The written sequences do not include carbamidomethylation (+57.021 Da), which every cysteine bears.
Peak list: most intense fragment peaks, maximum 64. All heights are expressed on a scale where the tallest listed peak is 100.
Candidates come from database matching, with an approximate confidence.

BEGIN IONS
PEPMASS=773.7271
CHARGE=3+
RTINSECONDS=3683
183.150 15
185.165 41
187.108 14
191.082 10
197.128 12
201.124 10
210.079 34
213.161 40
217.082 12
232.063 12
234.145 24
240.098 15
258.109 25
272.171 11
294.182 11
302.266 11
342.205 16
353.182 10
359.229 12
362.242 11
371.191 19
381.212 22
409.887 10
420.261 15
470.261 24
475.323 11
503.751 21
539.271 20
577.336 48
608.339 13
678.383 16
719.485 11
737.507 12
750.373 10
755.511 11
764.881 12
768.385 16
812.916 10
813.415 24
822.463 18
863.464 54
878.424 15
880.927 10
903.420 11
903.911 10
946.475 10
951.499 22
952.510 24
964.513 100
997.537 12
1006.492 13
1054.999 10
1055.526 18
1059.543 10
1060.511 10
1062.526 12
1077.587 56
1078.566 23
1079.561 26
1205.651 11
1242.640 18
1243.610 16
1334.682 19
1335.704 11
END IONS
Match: KGIVDQSQQAYQEAFEISKK and a sodium ion in place of a proton (+21.982 Da), position not fixed by the fragments (confidence 40%)
Observed mass: 2318.159 Da
Annotation:
y3: 362.242
y4: 475.323
y7: 822.463
y8: 951.499
y9: 1079.561
y10: 1242.640
b7: 750.373
b8: 878.424
b9: 1006.492
b9^2+: 503.751
b10^2+: 539.271
y9-17: 1062.526
b10-17: 1060.511
y8 isotope: 952.510

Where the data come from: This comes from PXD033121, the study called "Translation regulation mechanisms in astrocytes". This one is from Mus musculus. The proteins underwent trypsin digestion. The measurements used Q Exactive HF as the mass spectrometer and HCD for fragmentation.